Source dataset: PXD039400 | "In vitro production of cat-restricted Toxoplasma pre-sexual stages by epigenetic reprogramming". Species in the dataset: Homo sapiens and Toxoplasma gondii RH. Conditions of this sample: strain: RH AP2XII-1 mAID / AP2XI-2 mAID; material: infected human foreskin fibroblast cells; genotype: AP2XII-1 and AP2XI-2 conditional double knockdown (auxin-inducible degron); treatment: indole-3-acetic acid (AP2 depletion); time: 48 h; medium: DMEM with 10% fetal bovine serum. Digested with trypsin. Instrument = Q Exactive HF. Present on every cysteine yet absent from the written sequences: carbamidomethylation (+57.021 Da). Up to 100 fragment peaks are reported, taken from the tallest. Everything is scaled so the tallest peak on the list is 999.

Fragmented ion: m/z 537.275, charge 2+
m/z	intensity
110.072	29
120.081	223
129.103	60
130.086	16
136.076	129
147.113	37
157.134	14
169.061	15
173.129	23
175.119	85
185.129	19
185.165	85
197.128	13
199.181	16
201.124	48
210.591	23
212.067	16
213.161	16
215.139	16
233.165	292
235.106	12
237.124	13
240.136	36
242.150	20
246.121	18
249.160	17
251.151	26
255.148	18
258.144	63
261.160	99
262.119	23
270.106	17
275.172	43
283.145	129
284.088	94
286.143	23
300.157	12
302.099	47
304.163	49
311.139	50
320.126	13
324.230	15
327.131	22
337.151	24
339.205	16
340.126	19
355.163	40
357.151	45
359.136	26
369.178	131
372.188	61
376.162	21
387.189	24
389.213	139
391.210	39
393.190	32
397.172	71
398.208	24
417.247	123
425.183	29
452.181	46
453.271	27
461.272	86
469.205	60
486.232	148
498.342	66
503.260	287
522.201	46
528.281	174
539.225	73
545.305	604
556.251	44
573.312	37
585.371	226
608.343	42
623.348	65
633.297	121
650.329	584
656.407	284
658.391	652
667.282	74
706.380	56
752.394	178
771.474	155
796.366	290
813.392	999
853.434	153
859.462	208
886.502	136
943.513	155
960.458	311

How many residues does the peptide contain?
The peptide has 8 residues.

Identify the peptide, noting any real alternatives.
LFYFNNQK
Probability correct: 99%
Other contenders: none

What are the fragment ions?
120.081 imm F, 129.103 y1-18, 130.086 y1-17, 136.076 imm Y, 147.113 y1, 233.165 a2, 258.144 y2-17, 261.160 b2, 262.119 int FN, 275.172 y2, 283.145 int FY-28, 311.139 int FY, 357.151 int NNQ, 372.188 y3-17, 376.162 int FNN, 389.213 y3, 425.183 int YFN, 486.232 y4-17, 503.260 y4, 539.225 int YFNN, 633.297 y5-17, 650.329 y5, 796.366 y6-17, 813.392 y6, 960.458 y7

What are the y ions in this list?
y1, y2, y3, y4, y5, y6 and y7.

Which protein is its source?
Putative ubiquitin (BN1205_003330, B6KH70, Toxoplasma gondii), residues 182 to 189.

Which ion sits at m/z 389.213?
Ion: y3. m/z: 389.213. Corresponds to the last 3 residues (NQK), charge 1+.